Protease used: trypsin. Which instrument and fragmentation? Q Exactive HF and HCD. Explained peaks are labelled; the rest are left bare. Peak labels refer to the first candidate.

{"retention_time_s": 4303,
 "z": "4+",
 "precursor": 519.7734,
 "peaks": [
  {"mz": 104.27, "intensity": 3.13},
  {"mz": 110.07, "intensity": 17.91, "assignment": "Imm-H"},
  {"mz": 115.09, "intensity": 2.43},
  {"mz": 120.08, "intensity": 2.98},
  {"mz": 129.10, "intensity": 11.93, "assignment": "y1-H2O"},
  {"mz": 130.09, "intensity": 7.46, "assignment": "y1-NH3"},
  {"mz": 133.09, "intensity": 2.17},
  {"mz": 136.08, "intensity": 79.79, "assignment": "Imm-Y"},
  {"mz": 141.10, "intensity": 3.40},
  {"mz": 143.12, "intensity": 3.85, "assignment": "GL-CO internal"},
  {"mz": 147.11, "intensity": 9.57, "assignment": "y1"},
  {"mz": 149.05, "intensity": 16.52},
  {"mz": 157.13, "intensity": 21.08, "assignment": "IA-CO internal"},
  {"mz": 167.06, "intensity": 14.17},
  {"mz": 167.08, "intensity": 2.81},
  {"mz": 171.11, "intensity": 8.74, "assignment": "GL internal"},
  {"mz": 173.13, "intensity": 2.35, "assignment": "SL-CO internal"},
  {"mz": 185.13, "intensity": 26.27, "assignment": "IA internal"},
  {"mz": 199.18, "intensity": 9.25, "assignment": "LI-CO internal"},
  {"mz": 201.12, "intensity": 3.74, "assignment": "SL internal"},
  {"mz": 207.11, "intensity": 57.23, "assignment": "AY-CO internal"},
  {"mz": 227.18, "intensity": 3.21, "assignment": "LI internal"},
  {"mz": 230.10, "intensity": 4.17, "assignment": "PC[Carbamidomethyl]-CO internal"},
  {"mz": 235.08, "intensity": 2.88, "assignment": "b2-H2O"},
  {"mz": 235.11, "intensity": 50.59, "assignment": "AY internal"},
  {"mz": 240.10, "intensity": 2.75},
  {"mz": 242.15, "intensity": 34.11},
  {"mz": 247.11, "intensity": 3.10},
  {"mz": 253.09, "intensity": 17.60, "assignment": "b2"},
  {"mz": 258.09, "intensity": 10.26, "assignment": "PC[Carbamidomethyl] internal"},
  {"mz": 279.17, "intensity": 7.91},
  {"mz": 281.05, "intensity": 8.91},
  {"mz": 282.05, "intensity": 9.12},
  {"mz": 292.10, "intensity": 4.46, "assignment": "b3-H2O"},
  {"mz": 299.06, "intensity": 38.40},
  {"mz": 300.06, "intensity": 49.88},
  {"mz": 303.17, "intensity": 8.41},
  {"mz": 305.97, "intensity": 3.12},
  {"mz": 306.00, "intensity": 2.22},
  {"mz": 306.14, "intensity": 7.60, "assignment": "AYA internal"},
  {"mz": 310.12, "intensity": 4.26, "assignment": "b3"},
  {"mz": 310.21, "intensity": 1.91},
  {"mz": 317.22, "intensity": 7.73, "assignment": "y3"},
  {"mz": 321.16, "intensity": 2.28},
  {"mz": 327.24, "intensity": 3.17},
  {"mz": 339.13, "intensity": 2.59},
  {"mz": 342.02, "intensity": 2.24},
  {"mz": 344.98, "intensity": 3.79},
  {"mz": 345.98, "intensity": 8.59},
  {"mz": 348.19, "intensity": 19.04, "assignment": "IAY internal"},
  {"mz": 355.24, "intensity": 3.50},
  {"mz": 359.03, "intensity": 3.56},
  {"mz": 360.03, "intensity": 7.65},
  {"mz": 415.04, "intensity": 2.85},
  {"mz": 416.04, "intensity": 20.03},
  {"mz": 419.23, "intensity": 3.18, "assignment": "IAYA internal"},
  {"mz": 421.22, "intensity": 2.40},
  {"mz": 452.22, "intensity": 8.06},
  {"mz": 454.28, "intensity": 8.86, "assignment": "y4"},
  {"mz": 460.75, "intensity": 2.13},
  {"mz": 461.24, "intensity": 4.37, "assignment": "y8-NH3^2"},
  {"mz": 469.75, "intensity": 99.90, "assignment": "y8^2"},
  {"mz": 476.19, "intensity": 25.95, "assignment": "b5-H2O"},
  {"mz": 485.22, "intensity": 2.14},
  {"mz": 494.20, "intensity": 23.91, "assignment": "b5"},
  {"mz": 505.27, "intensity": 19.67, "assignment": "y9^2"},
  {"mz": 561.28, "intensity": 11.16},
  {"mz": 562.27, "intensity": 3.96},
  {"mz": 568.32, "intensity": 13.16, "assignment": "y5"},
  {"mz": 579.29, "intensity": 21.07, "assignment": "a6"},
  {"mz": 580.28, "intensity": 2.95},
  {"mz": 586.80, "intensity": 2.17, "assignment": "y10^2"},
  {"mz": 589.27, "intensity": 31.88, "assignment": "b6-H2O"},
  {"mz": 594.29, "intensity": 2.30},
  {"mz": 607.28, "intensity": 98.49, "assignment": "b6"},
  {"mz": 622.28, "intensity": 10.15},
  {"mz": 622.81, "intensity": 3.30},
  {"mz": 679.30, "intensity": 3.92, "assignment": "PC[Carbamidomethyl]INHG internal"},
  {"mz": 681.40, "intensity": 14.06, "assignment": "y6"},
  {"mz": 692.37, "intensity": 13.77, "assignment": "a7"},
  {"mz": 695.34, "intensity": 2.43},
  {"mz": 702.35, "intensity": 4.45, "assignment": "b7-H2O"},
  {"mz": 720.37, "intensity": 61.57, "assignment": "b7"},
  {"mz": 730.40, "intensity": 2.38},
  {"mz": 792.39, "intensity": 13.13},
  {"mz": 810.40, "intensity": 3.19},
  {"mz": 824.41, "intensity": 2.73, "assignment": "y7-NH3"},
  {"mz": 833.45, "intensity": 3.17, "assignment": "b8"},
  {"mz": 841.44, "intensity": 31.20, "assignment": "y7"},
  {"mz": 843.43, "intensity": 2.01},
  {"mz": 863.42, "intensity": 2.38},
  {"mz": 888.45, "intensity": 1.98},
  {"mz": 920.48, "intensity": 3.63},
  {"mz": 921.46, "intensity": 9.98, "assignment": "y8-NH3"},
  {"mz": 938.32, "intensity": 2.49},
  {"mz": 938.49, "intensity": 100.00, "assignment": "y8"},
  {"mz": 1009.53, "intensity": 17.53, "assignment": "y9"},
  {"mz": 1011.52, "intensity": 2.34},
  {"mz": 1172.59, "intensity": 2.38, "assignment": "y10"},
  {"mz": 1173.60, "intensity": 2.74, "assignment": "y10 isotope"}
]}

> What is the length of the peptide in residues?
Residue count: 19.

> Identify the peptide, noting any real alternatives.
HDGPSLIIAYAPC[Carbamidomethyl]INHGLK
Est. probability: 0.99
Could also be: nothing close

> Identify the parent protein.
Pyruvate:ferredoxin oxidoreductase (pfo, Q183B6), residues 1070 to 1088.